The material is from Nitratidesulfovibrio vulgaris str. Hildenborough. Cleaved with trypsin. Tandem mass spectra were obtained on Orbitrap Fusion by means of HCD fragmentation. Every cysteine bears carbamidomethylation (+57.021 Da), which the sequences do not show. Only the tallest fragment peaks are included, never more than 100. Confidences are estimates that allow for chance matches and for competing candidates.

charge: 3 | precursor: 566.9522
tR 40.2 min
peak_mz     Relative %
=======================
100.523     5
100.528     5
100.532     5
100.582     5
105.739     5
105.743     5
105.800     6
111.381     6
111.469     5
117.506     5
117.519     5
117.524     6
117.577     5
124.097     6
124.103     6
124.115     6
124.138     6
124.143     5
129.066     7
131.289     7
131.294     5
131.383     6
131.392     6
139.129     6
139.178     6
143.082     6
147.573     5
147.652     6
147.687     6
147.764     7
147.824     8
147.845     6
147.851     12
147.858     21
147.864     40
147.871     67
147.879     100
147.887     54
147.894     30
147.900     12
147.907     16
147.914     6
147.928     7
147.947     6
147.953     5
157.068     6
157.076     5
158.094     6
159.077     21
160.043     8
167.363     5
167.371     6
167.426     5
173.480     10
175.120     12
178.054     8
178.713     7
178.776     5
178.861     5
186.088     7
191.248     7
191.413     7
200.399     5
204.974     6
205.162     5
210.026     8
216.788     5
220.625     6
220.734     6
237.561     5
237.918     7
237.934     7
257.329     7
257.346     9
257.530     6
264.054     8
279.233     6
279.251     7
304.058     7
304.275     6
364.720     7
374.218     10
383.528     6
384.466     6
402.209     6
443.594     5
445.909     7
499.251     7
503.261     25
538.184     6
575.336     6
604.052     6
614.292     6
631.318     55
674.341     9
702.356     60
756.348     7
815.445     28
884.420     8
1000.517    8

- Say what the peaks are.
  175.120 -> y1, 374.218 -> y3, 503.261 -> y4, 631.318 -> y5, 702.356 -> y6, 815.445 -> y7, 1000.517 -> y9, 143.082 -> b2, 499.251 -> b5, 756.348 -> b8, 884.420 -> b9, 158.094 -> y1-NH3, 614.292 -> y5-NH3

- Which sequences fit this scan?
  1. AALDQAEGQLAQEQAR (prob. 0.99)

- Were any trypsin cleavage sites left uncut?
  Missed sites: 0.

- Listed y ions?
  y1, y3, y4, y5, y6, y7 and y9.

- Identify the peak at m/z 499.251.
  You are looking at b5 at m/z 499.251, which corresponds to the first 5 residues (AALDQ), charge 1+.

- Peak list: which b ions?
  b2, b5, b8 and b9.